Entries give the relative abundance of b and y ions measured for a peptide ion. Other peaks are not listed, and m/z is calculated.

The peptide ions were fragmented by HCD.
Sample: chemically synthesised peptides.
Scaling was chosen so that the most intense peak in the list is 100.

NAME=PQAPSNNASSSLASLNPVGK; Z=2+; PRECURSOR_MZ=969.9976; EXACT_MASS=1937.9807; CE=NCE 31
| ProductMz | rel_int | Ion |
| --- | --- | --- |
| 147.113 | 8 | y1 |
| 204.134 | 39 | y2 |
| 226.119 | 100 | b2 |
| 297.156 | 92 | b3 |
| 303.203 | 4 | y3 |
| 400.255 | 96 | y4 |
| 514.298 | 27 | y5 |
| 595.283 | 8 | b6 |
| 627.382 | 10 | y6 |
| 709.326 | 8 | b7 |
| 714.414 | 22 | y7 |
| 780.363 | 10 | b8 |
| 785.452 | 16 | y8 |
| 821.923 | 18 | y17++ |
| 857.442 | 16 | y18++ |
| 867.396 | 8 | b9 |
| 898.536 | 4 | y9 |
| 954.428 | 8 | b10 |
| 985.568 | 8 | y10 |
| 1072.600 | 12 | y11 |
| 1154.544 | 8 | b12 |
| 1159.632 | 20 | y12 |
| 1225.581 | 14 | b13 |
| 1230.669 | 10 | y13 |
| 1344.712 | 8 | y14 |
| 1425.697 | 4 | b15 |
| 1539.740 | 8 | b16 |
| 1642.839 | 27 | y17 |
| 1713.877 | 6 | y18 |
END

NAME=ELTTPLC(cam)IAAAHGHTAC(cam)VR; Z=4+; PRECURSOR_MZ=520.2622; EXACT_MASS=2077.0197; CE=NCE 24
| ProductMz | rel_int | Ion |
| --- | --- | --- |
| 243.134 | 5 | b2 |
| 344.182 | 1 | b3 |
| 384.189 | 2 | y11+++ |
| 421.884 | 1 | y12+++ |
| 469.225 | 4 | y8++ |
| 475.228 | 3 | y13+++ |
| 504.743 | 3 | y9++ |
| 505.255 | 2 | y4 |
| 512.922 | 2 | y14+++ |
| 540.262 | 11 | y10++ |
| 545.273 | 100 | y15+++ |
| 575.780 | 21 | y11++ |
| 578.956 | 17 | y16+++ |
| 612.638 | 1 | y17+++ |
| 632.322 | 15 | y12++ |
| 712.338 | 18 | y13++ |
| 768.880 | 3 | y14++ |
| 815.397 | 1 | b7 |
| 817.406 | 11 | y15++ |
END

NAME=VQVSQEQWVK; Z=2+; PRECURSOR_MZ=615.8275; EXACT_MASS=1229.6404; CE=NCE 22
| ProductMz | rel_int | Ion |
| --- | --- | --- |
| 147.113 | 11 | y1 |
| 228.134 | 100 | b2 |
| 246.181 | 5 | y2 |
| 327.203 | 28 | b3 |
| 414.235 | 4 | b4 |
| 432.261 | 6 | y3 |
| 502.264 | 4 | y8++ |
| 542.293 | 3 | b5 |
| 560.319 | 5 | y4 |
| 566.293 | 16 | y9++ |
| 671.336 | 3 | b6 |
| 689.362 | 8 | y5 |
| 799.394 | 3 | b7 |
| 817.420 | 7 | y6 |
| 904.452 | 50 | y7 |
| 985.474 | 4 | b8 |
| 1003.521 | 84 | y8 |
| 1084.542 | 6 | b9 |
END

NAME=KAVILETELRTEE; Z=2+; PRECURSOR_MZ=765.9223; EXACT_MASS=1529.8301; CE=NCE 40
| ProductMz | rel_int | Ion |
| --- | --- | --- |
| 148.060 | 13 | y1 |
| 200.139 | 36 | b2 |
| 299.208 | 60 | b3 |
| 378.151 | 4 | y3 |
| 412.292 | 40 | b4 |
| 525.376 | 4 | b5 |
| 534.252 | 15 | y4 |
| 647.336 | 72 | y5 |
| 776.378 | 15 | y6 |
| 877.426 | 60 | y7 |
| 1006.469 | 66 | y8 |
| 1119.553 | 100 | y9 |
| 1232.637 | 55 | y10 |
| 1331.705 | 23 | y11 |
| 1402.742 | 13 | y12 |
END

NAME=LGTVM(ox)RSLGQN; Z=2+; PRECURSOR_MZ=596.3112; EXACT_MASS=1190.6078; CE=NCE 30
| ProductMz | rel_int | Ion |
| --- | --- | --- |
| 133.061 | 68 | y1 |
| 171.113 | 35 | b2 |
| 261.119 | 24 | y2 |
| 272.160 | 48 | b3 |
| 318.141 | 39 | y3 |
| 411.200 | 18 | y7++ |
| 431.225 | 13 | y4 |
| 437.744 | 11 | b8++ |
| 466.255 | 16 | b9++ |
| 511.258 | 14 | y9++ |
| 530.284 | 35 | b10++ |
| 539.769 | 15 | y10++ |
| 674.365 | 48 | b6 |
| 761.397 | 42 | b7 |
| 821.393 | 100 | y7 |
| 874.482 | 90 | b8 |
| 920.462 | 46 | y8 |
| 931.503 | 57 | b9 |
| 1021.510 | 15 | y9 |
| 1059.562 | 32 | b10 |
| 1078.531 | 35 | y10 |
END

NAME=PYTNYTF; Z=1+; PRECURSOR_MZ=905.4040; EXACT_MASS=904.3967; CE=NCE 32
| ProductMz | rel_int | Ion |
| --- | --- | --- |
| 261.123 | 100 | b2 |
| 267.134 | 16 | y2 |
| 362.171 | 60 | b3 |
| 430.197 | 11 | y3 |
| 476.214 | 62 | b4 |
| 639.277 | 38 | b5 |
| 740.325 | 7 | b6 |
END

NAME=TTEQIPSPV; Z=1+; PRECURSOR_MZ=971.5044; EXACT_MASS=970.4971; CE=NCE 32
| ProductMz | rel_int | Ion |
| --- | --- | --- |
| 203.103 | 10 | b2 |
| 215.139 | 100 | y2 |
| 302.171 | 11 | y3 |
| 332.145 | 8 | b3 |
| 399.224 | 36 | y4 |
| 460.204 | 44 | b4 |
| 512.308 | 5 | y5 |
| 573.288 | 14 | b5 |
END

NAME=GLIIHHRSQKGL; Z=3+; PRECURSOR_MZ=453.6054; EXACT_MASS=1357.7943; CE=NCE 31
| ProductMz | rel_int | Ion |
| --- | --- | --- |
| 132.102 | 4 | y1 |
| 171.113 | 15 | b2 |
| 189.123 | 5 | y2 |
| 284.197 | 13 | b3 |
| 317.218 | 5 | y3 |
| 413.238 | 24 | y7++ |
| 481.768 | 100 | y8++ |
| 534.340 | 3 | b5 |
| 538.310 | 81 | y9++ |
| 585.846 | 8 | b10++ |
| 594.852 | 73 | y10++ |
| 614.357 | 5 | b11++ |
| 688.410 | 7 | y6 |
| 825.469 | 23 | y7 |
| 962.528 | 8 | y8 |
END

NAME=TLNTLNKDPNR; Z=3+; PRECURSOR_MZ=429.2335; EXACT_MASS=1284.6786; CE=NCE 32
| ProductMz | rel_int | Ion |
| --- | --- | --- |
| 175.119 | 9 | y1 |
| 215.139 | 12 | b2 |
| 289.162 | 2 | y2 |
| 315.172 | 2 | y5++ |
| 329.182 | 7 | b3 |
| 372.193 | 6 | y6++ |
| 386.215 | 100 | y3 |
| 428.735 | 6 | y7++ |
| 479.259 | 8 | y8++ |
| 501.242 | 15 | y4 |
| 536.281 | 16 | y9++ |
| 592.823 | 5 | y10++ |
| 629.337 | 10 | y5 |
| 743.379 | 25 | y6 |
| 856.464 | 11 | y7 |
| 957.511 | 2 | y8 |
END

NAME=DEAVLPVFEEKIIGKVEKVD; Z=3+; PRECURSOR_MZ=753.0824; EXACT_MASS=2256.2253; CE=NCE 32
| ProductMz | rel_int | Ion |
| --- | --- | --- |
| 233.113 | 2 | y2 |
| 245.077 | 84 | b2 |
| 316.114 | 100 | b3 |
| 361.208 | 10 | y3 |
| 415.182 | 27 | b4 |
| 490.251 | 4 | y4 |
| 528.266 | 2 | b5 |
| 589.319 | 2 | y5 |
| 767.430 | 4 | y13++ |
| 774.436 | 5 | y7 |
| 816.964 | 2 | y14++ |
| 865.490 | 26 | y15++ |
| 887.520 | 3 | y8 |
| 922.032 | 11 | y16++ |
| 971.567 | 3 | y17++ |
| 1000.604 | 2 | y9 |
| 1007.085 | 3 | y18++ |
| 1128.699 | 1 | y10 |
END